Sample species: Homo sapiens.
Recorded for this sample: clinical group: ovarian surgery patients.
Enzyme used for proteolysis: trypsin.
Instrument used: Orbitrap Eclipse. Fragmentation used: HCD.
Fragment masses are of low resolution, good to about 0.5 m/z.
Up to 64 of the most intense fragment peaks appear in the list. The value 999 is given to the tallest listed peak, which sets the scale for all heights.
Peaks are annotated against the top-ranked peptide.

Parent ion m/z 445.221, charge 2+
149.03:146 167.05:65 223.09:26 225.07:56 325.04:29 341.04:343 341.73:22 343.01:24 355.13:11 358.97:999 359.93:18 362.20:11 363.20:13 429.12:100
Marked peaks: -
Leading candidate: no peptide assigned